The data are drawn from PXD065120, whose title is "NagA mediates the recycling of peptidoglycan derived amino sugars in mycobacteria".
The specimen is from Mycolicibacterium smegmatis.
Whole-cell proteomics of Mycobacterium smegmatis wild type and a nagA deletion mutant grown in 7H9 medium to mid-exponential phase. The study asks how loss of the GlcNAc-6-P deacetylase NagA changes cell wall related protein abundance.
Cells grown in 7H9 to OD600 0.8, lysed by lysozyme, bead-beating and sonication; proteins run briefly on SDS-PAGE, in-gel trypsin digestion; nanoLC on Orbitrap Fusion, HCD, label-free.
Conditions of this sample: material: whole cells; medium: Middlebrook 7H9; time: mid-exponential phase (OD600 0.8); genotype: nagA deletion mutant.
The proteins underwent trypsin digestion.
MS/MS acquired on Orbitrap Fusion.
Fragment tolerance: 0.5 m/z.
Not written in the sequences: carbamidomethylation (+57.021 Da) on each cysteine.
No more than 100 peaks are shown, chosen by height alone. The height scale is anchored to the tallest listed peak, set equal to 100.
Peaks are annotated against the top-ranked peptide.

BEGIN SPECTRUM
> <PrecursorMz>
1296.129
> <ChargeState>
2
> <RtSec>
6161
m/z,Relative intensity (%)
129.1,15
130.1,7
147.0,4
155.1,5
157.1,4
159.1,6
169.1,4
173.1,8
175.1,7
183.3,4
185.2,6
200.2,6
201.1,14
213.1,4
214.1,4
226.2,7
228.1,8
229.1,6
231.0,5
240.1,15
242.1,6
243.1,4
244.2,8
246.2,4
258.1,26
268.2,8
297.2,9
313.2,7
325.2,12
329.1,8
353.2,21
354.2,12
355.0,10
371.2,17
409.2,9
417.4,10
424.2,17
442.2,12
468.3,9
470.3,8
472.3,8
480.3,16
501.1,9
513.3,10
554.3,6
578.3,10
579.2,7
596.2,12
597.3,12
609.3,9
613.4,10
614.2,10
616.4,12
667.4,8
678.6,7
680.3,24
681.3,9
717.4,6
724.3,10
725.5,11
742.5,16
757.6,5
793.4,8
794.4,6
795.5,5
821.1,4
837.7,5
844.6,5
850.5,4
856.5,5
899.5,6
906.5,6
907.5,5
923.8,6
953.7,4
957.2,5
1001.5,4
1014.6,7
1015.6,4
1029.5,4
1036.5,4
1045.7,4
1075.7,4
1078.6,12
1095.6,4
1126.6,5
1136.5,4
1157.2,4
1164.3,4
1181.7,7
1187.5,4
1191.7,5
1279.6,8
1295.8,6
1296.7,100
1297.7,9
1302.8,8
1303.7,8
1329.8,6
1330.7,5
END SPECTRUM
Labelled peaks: y1 at 147.0 | y3 at 409.2 | y4 at 480.3 | y5 at 609.3 | y6 at 680.3 | y7 at 793.4 | y8 at 906.5 | y10 at 1078.6 | y11 at 1191.7 | y22 2+ at 1075.7 | b2 at 258.1 | b3 at 371.2 | b4 at 442.2 | b5 at 513.3 | b6 at 614.2 | b8 at 742.5 | y1-H2O at 129.1 | b2-H2O at 240.1 | b3-H2O at 353.2 | b4-H2O at 424.2 | b6-H2O at 596.2 | b7-H2O at 667.4 | b8-H2O at 724.3 | y6 iso1 at 681.3
Likeliest peptide: EQIAATAGISAGDQSIGDLIAEAM(+15.99)DK - very high
PTMs: oxidation on M24; Theoretical neutral mass: 2590.2432 Da; Intensity explained: 34%; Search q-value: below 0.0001; Precursor neutral mass: 2590.243 Da